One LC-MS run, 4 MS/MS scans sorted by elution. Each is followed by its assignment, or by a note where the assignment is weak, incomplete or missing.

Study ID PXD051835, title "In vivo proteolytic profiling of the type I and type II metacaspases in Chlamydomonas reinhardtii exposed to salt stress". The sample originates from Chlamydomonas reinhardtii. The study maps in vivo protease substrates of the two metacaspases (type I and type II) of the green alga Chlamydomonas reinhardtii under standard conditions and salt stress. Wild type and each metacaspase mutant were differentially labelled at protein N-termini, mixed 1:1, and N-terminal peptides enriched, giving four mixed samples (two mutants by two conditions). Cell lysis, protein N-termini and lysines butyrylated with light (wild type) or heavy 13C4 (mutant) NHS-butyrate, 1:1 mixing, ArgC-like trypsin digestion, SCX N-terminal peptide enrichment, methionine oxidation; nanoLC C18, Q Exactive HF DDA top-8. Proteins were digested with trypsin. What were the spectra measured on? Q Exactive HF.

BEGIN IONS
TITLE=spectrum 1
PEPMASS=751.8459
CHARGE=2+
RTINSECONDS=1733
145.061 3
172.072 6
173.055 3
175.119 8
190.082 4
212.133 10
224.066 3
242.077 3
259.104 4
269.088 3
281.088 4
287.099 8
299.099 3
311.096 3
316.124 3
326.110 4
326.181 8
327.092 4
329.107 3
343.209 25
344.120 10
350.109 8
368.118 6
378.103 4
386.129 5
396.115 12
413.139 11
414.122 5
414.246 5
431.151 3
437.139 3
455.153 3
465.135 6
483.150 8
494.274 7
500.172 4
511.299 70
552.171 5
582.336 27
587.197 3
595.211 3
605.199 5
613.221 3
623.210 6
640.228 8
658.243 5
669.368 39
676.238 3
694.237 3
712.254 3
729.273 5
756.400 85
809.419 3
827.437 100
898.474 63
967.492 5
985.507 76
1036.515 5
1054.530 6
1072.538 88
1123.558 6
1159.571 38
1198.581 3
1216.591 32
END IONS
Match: N(+0.98)GNGSSSAASSAPAPAR
Est. probability: 0.65
Other candidates: NGN(+0.98)GSSSAASSAPAPAR - 0.30
Neutral mass: 1501.677 Da
Peak assignments (top candidate):
145.061,a2
172.072,internal-GN
173.055,b2
175.119,y1
259.104,a3
269.088,b3-H2O
287.099,b3
316.124,a4
326.110,b4-H2O
326.181,y3-NH3
327.092,b4-NH3
343.209,y3
344.120,b4
413.139,b5-H2O
414.122,b5-NH3
414.246,y4
431.151,b5
494.274,y5-NH3
500.172,b6-H2O
511.299,y5
582.336,y6
658.243,b8-H2O
669.368,y7
729.273,b9-H2O
756.400,y8
809.419,y9-H2O
827.437,y9
898.474,y10
967.492,y11-H2O
985.507,y11
1054.530,y12-H2O
1072.538,y12
1159.571,y13
1198.581,y14-H2O
1216.591,y14

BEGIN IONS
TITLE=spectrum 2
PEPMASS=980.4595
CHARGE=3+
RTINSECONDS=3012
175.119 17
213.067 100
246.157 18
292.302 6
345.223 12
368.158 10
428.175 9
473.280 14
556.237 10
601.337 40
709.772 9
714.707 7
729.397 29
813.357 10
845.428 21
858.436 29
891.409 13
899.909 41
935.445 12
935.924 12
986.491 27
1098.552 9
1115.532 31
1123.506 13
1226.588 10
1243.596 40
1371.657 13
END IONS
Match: LNEAEQQQQAPDSQQQEQEQGAQVAR via the M+1 peak
Est. probability: 0.90
Modifications: none
Theoretical neutral mass: 2937.3449 Da
Explained intensity: 67%
Neutral mass: 2938.357 Da (M+1 peak)
Peak assignments:
175.119,y1
246.157,y2
345.223,y3
428.175,internal-PDSQ
473.280,y4
556.237,internal-PDSQQ
601.337,y6
729.397,y7
858.436,y8
891.409,y16-NH3 2+
899.909,y16 2+
935.445,y17 2+
986.491,y9
1115.532,y10
1123.506,b10-NH3
1226.588,y11-NH3
1243.596,y11
1371.657,y12

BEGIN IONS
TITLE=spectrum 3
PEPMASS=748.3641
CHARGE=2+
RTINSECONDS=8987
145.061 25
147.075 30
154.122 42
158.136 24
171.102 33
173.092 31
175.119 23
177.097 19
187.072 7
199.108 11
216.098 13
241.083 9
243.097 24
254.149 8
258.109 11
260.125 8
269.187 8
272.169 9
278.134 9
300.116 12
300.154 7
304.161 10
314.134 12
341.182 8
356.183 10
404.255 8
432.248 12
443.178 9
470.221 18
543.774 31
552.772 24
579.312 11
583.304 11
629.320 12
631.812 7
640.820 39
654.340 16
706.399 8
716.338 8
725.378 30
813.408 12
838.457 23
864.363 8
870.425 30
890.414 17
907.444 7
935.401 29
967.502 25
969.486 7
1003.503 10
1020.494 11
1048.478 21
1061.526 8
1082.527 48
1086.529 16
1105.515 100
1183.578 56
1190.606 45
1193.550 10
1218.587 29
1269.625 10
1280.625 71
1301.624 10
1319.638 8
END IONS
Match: unassigned
Neutral mass: 1494.714 Da

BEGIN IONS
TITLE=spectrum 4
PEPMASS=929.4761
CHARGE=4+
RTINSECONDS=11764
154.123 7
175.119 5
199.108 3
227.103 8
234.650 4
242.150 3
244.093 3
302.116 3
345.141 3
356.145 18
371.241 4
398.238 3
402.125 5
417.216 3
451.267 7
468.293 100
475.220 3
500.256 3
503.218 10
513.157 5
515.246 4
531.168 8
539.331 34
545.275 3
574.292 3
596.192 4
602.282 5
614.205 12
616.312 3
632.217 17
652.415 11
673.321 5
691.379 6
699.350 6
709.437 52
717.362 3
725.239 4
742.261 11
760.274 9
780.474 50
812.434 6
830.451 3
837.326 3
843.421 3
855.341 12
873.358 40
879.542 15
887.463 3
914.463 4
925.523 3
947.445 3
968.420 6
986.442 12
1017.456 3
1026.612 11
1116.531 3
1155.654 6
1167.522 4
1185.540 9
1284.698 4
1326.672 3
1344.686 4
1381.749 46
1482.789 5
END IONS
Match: MSGDNDTQLIQAKMATLGLDQTPEEFVAGLAPPVR via the M+1 peak
Est. probability: 0.85
Other candidates: anything else - 0.15
Modifications: none
Theoretical neutral mass: 3712.8440 Da
Explained intensity: 65%
Neutral mass: 3713.875 Da (M+1 peak)
Peak assignments:
175.119,y1
199.108,internal-TP
227.103,internal-PE
234.650,y4 2+
242.150,internal-QL
244.093,internal-DQ
345.141,internal-DTQ
356.145,internal-PEE
371.241,y3
402.125,internal-GDND
417.216,internal-MATL
451.267,y4-NH3
468.293,y4
503.218,internal-PEEF
539.331,y5
602.282,internal-PEEFV
652.415,y6
673.321,internal-PEEFVA
691.379,y13 2+
709.437,y7
780.474,y8
879.542,y9
1026.612,y10
1116.531,b21 2+
1155.654,y11
1284.698,y12
1381.749,y13
1482.789,y14